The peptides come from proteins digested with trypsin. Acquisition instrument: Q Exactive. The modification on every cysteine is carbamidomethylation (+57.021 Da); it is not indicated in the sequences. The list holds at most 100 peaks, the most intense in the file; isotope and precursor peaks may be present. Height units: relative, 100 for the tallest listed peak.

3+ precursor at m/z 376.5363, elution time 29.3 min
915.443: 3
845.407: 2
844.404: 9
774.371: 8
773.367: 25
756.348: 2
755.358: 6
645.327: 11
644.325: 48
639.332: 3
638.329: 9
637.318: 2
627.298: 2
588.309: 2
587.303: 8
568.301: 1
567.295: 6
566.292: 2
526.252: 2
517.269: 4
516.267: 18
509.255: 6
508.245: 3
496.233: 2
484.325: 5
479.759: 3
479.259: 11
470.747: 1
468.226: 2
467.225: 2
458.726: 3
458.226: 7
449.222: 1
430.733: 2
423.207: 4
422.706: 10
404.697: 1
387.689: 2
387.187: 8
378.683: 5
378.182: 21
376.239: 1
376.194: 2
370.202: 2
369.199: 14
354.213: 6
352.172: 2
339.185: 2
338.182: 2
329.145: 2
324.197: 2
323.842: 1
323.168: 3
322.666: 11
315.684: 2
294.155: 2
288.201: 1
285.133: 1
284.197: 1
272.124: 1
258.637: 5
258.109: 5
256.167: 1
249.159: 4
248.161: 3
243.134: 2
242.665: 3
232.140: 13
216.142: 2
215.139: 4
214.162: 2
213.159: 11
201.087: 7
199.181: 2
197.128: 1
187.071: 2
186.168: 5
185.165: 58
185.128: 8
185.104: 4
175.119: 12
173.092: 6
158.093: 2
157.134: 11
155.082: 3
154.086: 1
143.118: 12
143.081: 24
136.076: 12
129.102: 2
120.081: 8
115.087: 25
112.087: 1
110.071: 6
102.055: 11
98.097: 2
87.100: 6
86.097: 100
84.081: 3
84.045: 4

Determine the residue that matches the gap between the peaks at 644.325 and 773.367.
Gap of 129.042 observed, consistent with residue mass 129.043 for glutamate (E).

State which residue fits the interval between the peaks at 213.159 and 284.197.
Gap: 71.038 | Match: alanine (A) | Residue mass: 71.037

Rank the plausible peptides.
#1 VIAAEGAFHGR - high, 99%

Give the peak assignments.
- 86.097: imm. L/I
- 185.165: a2
- 644.325: y6
- 773.367: y7
- 115.087: int AA-CO
- 143.081: int AA
- 378.182: y7-H2O++
- 516.267: y4
- 369.199: y3
- 232.140: y2
- 175.119: y1
- 645.327: y6 iso1
- 213.159: b2
- 157.134: int IA-CO
- 322.666: y6++
- 102.055: imm. E
- 422.706: y8++
- 844.404: y8
- 120.081: imm. F
- 387.187: y7++
- 185.128: int IA
- 774.371: y7 iso1
- 587.303: y5
- 201.087: int AE
- 458.226: y9++
- 173.092: int AE-CO
- 755.358: y7-H2O
- 87.100: imm. L/I iso1
- 110.071: imm. H
- 258.109: int AEG
- 186.168: a2 iso1
- 258.637: y4++
- 378.683: y7-H2O++ iso1
- 423.207: y8++ iso1
- 84.045: imm. E-H2O
- 185.104: y3++
- 517.269: y4 iso1
- 323.168: y6++ iso1
- 915.443: y9
- 458.726: y9++ iso1
- 845.407: y8 iso1
- 387.689: y7++ iso1
- 329.145: int AAEG
- 627.298: y6-NH3
- 294.155: y5++
- 187.071: int EG
- 588.309: y5 iso1
- 370.202: y3 iso1
- 158.093: y1-NH3
- 352.172: y3-NH3
- 756.348: y7-NH3
- 214.162: b2 iso1
- 449.222: y9-H2O++
- 112.087: imm. R-NH3
- 272.124: int AAE
- 285.133: int FH
- 284.197: b3
- 256.167: int IAA

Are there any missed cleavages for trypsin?
None.

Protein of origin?
Acetylornithine aminotransferase (argD, A0A9R0UBF9), residues 135 to 145.

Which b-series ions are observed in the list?
b2 and b3.